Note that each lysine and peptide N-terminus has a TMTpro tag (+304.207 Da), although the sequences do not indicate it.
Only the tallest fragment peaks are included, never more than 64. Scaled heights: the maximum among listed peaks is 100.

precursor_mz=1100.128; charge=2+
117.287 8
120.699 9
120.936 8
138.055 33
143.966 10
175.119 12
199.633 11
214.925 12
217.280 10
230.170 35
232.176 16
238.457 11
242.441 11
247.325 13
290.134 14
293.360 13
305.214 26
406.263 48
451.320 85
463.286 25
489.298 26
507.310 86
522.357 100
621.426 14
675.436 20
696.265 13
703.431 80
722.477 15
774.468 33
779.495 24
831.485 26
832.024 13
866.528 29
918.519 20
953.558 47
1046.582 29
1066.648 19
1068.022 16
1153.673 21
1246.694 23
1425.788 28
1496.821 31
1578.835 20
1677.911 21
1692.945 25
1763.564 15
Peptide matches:
#1 TTPVAGSQSLSSGTVAK (99%)
Modified residues: only the fixed ones
Elemental formula: C82[13C]14H165N21[15N]4O32
Calculated monoisotopic mass: 2198.2404 Da
Explained intensity: 74%
Bonds covered: 15 of 16
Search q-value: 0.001
Precursor neutral mass: 2198.241 Da
Order not shown by the fragments: P3-V4
Peak assignments:
m/z 305.214: whole tag
m/z 406.263: b1
m/z 451.320: y1
m/z 489.298: b2-H2O
m/z 507.310: b2
m/z 522.357: y2
m/z 621.426: y3
m/z 675.436: a4
m/z 703.431: b4
m/z 722.477: y4
m/z 774.468: b5
m/z 779.495: y5
m/z 831.485: b6
m/z 866.528: y6
m/z 918.519: b7
m/z 953.558: y7
m/z 1046.582: b8
m/z 1066.648: y8
m/z 1153.673: y9
m/z 1246.694: b10
m/z 1425.788: y12
m/z 1496.821: y13
m/z 1578.835: b14
m/z 1677.911: b15
m/z 1692.945: y15

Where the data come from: Sample: Mus musculus. Recorded for this sample: strain: C57BL/6J; genotype: wild type; mixed in run: ages 6, 15, 24 and 30 months. The peptides result from digestion with trypsin. What were the spectra measured on? Orbitrap Fusion Lumos.